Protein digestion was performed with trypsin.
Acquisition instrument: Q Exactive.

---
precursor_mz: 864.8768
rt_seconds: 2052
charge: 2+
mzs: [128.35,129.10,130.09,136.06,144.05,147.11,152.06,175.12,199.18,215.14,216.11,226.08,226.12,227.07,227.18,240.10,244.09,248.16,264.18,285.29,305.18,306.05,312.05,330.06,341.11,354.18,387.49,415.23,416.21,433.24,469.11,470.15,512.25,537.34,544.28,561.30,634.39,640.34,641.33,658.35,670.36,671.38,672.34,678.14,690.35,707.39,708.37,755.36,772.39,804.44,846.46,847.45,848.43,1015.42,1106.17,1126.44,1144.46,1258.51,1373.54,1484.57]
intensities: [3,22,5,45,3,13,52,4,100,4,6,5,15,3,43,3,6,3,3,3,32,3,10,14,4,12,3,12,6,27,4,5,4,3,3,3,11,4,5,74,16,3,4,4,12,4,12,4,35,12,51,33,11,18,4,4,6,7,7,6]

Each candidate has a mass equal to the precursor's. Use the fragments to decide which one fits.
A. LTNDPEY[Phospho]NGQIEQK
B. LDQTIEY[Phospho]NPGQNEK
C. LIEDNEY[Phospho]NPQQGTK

Answer: C, LIEDNEY[Phospho]NPQQGTK. Matching b and y ions: 2 for A, 2 for B and 12 for C.

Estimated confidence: 99%
Fragment matches: y1-H2O 129.10 | y1-NH3 130.09 | y1 147.11 | a2 199.18 | internal-NE-H2O 226.08 | internal-PQ 226.12 | b2 227.18 | internal-NE 244.09 | y2 248.16 | y3 305.18 | internal-PQQ 354.18 | y4-H2O 415.23 | y4-NH3 416.21 | y4 433.24 | internal-PQQGT 512.25 | y5-NH3 544.28 | y5 561.30 | y6-H2O 640.34 | y6-NH3 641.33 | y6 658.35 | y7-NH3 755.36 | y7 772.39 | y8 1015.42 | y9-H2O 1126.44 | y9 1144.46 | y10 1258.51 | y11 1373.54 | y12-H2O 1484.57